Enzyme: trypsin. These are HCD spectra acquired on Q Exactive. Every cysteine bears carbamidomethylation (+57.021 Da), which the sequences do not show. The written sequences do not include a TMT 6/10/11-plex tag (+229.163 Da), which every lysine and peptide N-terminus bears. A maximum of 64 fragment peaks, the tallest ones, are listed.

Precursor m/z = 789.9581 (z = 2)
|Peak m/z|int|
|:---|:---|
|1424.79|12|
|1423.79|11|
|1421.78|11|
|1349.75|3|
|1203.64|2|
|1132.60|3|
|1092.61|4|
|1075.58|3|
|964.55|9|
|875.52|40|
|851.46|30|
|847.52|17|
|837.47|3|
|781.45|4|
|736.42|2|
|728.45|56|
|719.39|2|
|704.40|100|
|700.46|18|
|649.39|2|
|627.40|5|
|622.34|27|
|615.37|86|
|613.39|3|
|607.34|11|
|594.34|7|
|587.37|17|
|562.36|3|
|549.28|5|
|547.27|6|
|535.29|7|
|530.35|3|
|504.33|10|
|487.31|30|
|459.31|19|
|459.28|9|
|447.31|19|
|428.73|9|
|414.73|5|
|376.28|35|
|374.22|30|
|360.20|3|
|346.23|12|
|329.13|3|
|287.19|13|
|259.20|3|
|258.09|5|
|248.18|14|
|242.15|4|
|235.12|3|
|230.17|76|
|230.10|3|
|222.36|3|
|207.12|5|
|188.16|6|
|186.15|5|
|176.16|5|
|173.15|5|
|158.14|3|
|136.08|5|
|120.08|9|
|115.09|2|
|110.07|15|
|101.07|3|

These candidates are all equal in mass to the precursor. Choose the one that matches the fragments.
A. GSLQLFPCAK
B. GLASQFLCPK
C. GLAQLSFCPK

A
How many b and y ions does each candidate match? 15 for A, 3 for B and 3 for C.

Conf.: almost certain
Peaks accounted for: 704.40 y4, 615.37 b4, 230.17 intact tag, 728.45 b5, 875.52 b6, 376.28 y1, 851.46 y5, 374.22 b2, 487.31 b3, 459.31 a3, 447.31 y2, 700.46 a5, 847.52 a6, 587.37 a4, 287.19 b1, 346.23 a2, 607.34 y3, 964.55 y6, 120.08 imm. F, 258.09 internal PC, 242.15 internal LQ, 781.45 prec-17^2, 1092.61 y7, 259.20 a1, 329.13 internal PCA, 1075.58 y7-17, 1132.60 b8, 101.07 imm. Q, 230.10 internal PC-28, 1203.64 b9